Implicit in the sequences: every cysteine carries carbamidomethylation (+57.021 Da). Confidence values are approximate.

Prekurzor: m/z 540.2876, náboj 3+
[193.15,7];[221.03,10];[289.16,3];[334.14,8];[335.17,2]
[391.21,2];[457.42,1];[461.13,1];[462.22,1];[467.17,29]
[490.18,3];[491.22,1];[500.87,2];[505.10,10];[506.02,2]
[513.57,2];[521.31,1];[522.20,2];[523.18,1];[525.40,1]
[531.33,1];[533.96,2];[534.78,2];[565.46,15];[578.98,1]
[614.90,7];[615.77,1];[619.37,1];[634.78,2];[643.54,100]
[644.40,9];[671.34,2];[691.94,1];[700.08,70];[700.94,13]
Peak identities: 500.87 -> y9++, 565.46 -> y10++, 614.90 -> y11++, 643.54 -> y12++, 700.08 -> y13++, 467.17 -> y13+++, 221.03 -> b2, 334.14 -> b3, 391.21 -> b4, 490.18 -> b5, 193.15 -> a2, 491.22 -> b5 M+1
Top hit: GYIGVESNKPNAIEK (prob. 0.99)
PTMs: none
Molecular formula: C71H115N19O24
Calculated mass: 1617.8362 Da
Backbone bonds with an ion: 5 of 14
Measured neutral mass: 1617.841 Da
Stretches of unproven order: G1-Y2, S7-K15

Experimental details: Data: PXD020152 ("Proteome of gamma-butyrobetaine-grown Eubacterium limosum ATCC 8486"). This sample is of Eubacterium limosum origin. Sample details: strain: ATCC 8486; genome: CP019962.1; material: cells; treatment: gamma-butyrobetaine as growth substrate; dose: 50 mM; medium: defined anaerobic low salt medium. The sample was digested using trypsin. Data acquired on Orbitrap Fusion. Expect fragment mass errors of up to 0.5 m/z.